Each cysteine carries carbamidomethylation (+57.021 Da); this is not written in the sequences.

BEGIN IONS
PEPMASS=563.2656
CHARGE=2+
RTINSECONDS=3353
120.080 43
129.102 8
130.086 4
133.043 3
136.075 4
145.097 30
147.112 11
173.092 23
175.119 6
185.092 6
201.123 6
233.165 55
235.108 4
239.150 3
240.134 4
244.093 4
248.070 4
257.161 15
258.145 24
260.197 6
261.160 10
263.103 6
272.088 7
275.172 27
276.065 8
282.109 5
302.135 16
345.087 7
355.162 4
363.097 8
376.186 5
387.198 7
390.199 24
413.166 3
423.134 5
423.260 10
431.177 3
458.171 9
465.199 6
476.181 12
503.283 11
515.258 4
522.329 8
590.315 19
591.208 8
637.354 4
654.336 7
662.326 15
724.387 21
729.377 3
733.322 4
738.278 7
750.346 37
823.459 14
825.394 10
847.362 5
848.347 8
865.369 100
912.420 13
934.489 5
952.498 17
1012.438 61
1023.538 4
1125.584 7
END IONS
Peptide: IFDCSLDQK
Match confidence: 0.99
Formula: C48H76N12O17S | Calculated monoisotopic mass: 1124.5172 Da | Error: -0.5 ppm | Bonds covered: 8 of 8 | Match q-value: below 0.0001
Labelled peaks:
mz,ion
120.080,F immonium
129.102,y1-H2O
130.086,y1-NH3
133.043,C(cam) immonium
147.112,y1
201.123,internal SL
233.165,a2
235.108,internal FD-CO
244.093,internal DQ
248.070,internal CS
257.161,y2-H2O
258.145,y2-NH3
261.160,b2
263.103,internal FD
275.172,y2
276.065,internal DC
345.087,internal DCS-H2O
363.097,internal DCS
376.186,b3
390.199,y3
423.134,internal FDC
476.181,internal DCSL
503.283,y4
590.315,y5
733.322,y6-NH3
750.346,y6
847.362,y7-H2O
848.347,y7-NH3
865.369,y7
1012.438,y8
Apparently also in the isolation window: TAEVSDVYLK [z=2] - b2 173.092, y2 260.197, b3 302.135, y3 423.260, y4 522.329, y5 637.354, y6 724.387, y7 823.459, y8 952.498, y9 1023.538

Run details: The sample: organism: Cuerna striata; material: spermatostyles (pooled from several males); extract: SDS-PAGE gel slice, in-gel tryptic digest; fraction: gel slice 3. Proteins were digested with trypsin. Instrument for these spectra: Orbitrap Fusion Lumos.